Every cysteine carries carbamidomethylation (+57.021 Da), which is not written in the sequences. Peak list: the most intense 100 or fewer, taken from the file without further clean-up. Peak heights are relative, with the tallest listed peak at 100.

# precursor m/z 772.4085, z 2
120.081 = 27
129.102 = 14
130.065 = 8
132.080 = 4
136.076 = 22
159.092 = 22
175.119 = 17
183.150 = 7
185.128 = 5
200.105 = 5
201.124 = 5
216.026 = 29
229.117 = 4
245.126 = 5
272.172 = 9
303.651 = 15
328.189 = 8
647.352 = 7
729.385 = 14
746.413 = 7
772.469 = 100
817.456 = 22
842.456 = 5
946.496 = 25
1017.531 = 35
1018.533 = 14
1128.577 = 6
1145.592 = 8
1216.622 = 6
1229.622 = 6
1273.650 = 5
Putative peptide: VDLAQAEAVMDLIR (firm)
PTMs: none
Elemental formula: C66H114N18O22S
Theoretical neutral mass: 1542.8076 Da
Backbone bonds with an ion: 8 of 13
Protein: tRNA modification GTPase MnmE (mnmE, Q8DTT8)
Taxon: Streptococcus mutans
Observed mass: 1542.802 Da
Residues the ladder does not order: V1-L3, M10-I13
Fragment ions:
175.119	y1
185.128	internal LA
201.124	internal DL-CO
229.117	internal DL
328.189	b3
647.352	y5
729.385	y6-NH3
746.413	y6
817.456	y7
946.496	y8
1017.531	y9
1018.533	y9 iso1
1128.577	y10-NH3
1145.592	y10
1216.622	y11

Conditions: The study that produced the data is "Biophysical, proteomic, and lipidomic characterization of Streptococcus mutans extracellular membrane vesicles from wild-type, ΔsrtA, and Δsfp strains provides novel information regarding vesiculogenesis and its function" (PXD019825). Species: Streptococcus mutans serotype C. Digestion was done with trypsin. Measurements were performed with Q Exactive HF as the instrument.